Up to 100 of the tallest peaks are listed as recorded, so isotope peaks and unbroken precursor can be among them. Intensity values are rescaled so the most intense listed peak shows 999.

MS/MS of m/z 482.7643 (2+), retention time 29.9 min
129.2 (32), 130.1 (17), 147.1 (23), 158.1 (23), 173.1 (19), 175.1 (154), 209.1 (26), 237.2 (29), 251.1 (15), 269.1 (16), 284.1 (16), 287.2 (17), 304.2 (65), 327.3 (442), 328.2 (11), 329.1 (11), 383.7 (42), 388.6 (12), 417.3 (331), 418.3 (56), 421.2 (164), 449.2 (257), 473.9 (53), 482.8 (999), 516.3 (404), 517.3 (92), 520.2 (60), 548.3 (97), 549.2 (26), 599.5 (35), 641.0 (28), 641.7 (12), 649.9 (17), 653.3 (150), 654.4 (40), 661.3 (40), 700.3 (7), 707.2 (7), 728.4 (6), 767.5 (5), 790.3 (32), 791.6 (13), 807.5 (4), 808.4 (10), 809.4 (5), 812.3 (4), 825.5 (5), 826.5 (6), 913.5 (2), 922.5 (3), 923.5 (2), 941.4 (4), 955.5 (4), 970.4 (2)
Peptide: [-17.0265]-QSIHVLER
Posterior probability: 0.99
PTMs: cyclisation to pyroglutamate on the N-terminus
Explained intensity: 61%
Cleavages seen: 6 of 7
Measured neutral mass: 963.514 Da
Residues the ladder does not order: Q1-S2
Explained peaks:
y(1)-NH3 158.1
y(1) 175.1
a(3) 284.1
y(2)-NH3 287.2
y(2) 304.2
y(5)^2 327.3
y(6)^2 383.7
y(3) 417.3
y(3) iso1 418.3
b(4) 449.2
precursor-H2O^2 473.9
y(4) 516.3
y(4) iso1 517.3
a(5) 520.2
b(5) 548.3
b(5) iso1 549.2
y(5) 653.3
y(5) iso1 654.4
b(6) 661.3
b(7) 790.3

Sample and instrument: The sample originates from Mus musculus. Experimental condition: strain: Swiss; material: brain synaptic membrane fraction; time: postnatal day 15; extract: co-immunoprecipitation, on-bead tryptic digest. The peptides result from digestion with trypsin. Setup: Orbitrap Fusion, HCD. Fragment m/z values are accurate only to about 0.5.